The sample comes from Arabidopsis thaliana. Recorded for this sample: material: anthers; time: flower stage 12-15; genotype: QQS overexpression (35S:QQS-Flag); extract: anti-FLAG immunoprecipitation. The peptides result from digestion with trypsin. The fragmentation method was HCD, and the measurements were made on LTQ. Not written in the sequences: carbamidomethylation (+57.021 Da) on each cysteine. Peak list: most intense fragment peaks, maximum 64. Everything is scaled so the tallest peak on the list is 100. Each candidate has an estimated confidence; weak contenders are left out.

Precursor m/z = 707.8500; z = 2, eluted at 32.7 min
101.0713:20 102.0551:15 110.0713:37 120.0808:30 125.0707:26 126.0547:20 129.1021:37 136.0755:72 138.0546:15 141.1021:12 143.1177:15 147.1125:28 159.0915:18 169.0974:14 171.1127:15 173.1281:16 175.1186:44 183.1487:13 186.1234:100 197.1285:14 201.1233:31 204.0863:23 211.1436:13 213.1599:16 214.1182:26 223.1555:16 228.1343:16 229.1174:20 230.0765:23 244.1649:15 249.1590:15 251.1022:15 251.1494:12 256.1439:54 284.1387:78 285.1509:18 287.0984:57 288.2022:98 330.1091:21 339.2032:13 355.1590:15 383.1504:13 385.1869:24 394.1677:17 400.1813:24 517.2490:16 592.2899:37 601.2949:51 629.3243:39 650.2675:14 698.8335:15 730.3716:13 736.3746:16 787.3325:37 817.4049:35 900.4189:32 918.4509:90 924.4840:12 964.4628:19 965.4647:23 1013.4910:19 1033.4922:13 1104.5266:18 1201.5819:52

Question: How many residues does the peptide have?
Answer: Its length is 12 residues.

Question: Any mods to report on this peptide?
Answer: No, none.

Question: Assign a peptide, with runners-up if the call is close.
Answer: NVPWTSTPEDIR
Assignment confidence: secure

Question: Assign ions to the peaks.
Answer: immonium E = 102.0551, immonium W = 159.0915, y1 = 175.1186, a2 = 186.1234, b2 = 214.1182, y2 = 288.2022, int(PWT) = 385.1869, y10-H2O²⁺ = 592.2899, y10²⁺ = 601.2949, y5 = 629.3243, y6 = 730.3716, y7 = 817.4049, y8 = 918.4509, y9 = 1104.5266, y10 = 1201.5819

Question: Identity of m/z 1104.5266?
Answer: The peak at m/z 1104.5266 comes from y9, that is, the last 9 residues (WTSTPEDIR), charge 1+.